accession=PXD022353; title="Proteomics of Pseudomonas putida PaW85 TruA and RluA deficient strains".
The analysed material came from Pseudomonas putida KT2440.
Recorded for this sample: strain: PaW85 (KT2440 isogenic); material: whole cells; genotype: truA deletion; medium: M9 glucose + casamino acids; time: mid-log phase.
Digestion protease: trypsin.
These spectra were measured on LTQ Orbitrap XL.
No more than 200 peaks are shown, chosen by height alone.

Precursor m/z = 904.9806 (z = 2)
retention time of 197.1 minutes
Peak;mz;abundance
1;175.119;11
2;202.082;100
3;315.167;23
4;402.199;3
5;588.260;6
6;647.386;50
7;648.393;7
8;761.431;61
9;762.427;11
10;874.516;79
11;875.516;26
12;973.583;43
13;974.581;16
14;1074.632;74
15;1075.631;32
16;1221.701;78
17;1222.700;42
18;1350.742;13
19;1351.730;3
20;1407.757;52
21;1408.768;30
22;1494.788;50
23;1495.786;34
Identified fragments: y1 = 175.12, b2 = 202.08, b3 = 315.17, b4 = 402.20, b6 = 588.26, y5 = 647.39, y5 iso1 = 648.39, y6 = 761.43, y7 = 874.52, y7 iso1 = 875.52, y8 = 973.58, y8 iso1 = 974.58, y9 = 1074.63, y9 iso1 = 1075.63, y10 = 1221.70, y10 iso1 = 1222.70, y11 = 1350.74, y12 = 1407.76, y12 iso1 = 1408.77, y13 = 1494.79, y13 iso1 = 1495.79
Sequences that fit:
1. SNLSGEFTVINPYLVR 99%
Modified residues: none; Chemical formula: C82H129N21O25; Monoisotopic mass: 1807.9468 Da; Precursor error: -0.1 ppm; Matched intensity: 98%; Protein's organism: Pseudomonas putida; Neutral mass: 1807.947 Da; Order not fixed by the main ion series: S1-N2, P12-V15